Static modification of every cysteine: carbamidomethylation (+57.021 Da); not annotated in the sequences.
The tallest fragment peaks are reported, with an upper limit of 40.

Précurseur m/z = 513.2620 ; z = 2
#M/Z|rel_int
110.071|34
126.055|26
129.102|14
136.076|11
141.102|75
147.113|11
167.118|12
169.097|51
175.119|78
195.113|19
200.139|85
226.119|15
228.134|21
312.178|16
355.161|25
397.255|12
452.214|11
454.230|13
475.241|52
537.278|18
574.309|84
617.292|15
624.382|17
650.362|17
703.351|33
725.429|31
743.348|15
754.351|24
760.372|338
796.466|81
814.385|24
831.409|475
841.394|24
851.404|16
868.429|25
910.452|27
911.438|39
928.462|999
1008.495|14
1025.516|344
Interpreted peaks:
y1+: 175.12
y2+: 312.18
y3+: 475.24
y4+: 574.31
y5+: 703.35
y6+: 760.37
y7+: 831.41
y8+: 928.46
b2+: 195.11
b5+: 452.21
b8+: 851.40
y6-NH3+: 743.35
y7-NH3+: 814.39
y8-H2O+: 910.45
y8-NH3+: 911.44
a2+: 167.12
prec+: 1025.52
internal-PA-CO: 141.10
internal-PA: 169.10
internal-PAG: 226.12
internal-PAGE: 355.16
internal-PAGEV: 454.23
internal-PAGEVY: 617.29
imm H: 110.07
imm Y: 136.08
Plausible peptides:
1. PPAGEVYHR [99%]
Mods: none | Calculated mass: 1024.5090 Da | Precursor error: +0.4 ppm | Backbone bonds with an ion: 8 of 8 | Residues the ladder does not order: none

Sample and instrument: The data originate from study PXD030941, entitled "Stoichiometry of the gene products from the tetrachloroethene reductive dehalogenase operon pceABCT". Proteins were subjected to digestion with trypsin. Tandem mass spectra were obtained on Orbitrap Exploris 480.